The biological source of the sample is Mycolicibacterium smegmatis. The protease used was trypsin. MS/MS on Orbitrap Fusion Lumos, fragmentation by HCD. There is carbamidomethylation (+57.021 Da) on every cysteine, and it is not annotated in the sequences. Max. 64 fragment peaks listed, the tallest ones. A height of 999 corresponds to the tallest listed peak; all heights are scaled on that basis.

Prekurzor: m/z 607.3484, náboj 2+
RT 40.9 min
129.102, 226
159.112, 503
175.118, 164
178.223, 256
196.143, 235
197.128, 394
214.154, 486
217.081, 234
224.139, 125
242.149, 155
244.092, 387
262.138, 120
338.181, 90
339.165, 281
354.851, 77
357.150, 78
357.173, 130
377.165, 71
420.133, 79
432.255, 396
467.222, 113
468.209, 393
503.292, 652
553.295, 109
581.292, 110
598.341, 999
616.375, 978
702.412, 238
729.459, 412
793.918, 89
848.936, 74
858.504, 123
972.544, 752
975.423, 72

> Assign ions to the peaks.
y1 +R (175.118) | y4 +GSL (432.255) | y5 +A (503.292) | y6 +L (616.375) | y7 +I (729.459) | y8 +E (858.504) | y9 +N (972.544) | b2 +QI (242.149) | b2-H2O (224.139) | b3-H2O (338.181) | b3-NH3 (339.165) | b4-H2O (467.222) | b4-NH3 (468.209) | b5-NH3 (581.292) | a2 (214.154) | parent-H2O++ (598.341) | internal NE (244.092) | internal INE (357.173)

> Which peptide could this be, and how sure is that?
QINEILAGSLR
ID confidence: confident, 99%
Also possible: none